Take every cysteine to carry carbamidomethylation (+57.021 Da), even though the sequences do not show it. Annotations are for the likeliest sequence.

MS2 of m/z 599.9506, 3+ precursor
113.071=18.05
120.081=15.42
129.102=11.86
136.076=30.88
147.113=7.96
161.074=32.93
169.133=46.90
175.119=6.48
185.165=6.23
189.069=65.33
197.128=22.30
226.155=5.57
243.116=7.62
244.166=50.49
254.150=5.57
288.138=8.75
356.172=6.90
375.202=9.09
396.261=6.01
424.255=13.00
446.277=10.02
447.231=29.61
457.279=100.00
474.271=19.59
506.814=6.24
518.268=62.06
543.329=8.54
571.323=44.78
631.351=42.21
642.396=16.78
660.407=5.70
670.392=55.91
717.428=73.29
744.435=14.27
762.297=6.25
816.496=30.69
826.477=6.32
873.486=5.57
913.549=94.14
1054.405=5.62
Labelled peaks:
175.119  y1 +R
447.231  y4 +SQG
518.268  y5 +A
631.351  y6 +L
744.435  y7 +I
873.486  y8 +E
762.297  b7
1054.405  b9 +YE
136.076  Imm-Y
Likeliest peptide: LSDEDMAYEILASQGR
ID confidence: 90%
Modified residues: none; Elemental formula: C75H120N20O29S; Monoisotopic mass: 1796.8251 Da; Precursor error: +2.7 ppm; Explained intensity: 20%; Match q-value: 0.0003; Residues the ladder does not order: L1-A7, S13-G15

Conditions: The protease used was trypsin. The peptide ions were fragmented by HCD; the mass spectrometer was Orbitrap Exploris 480.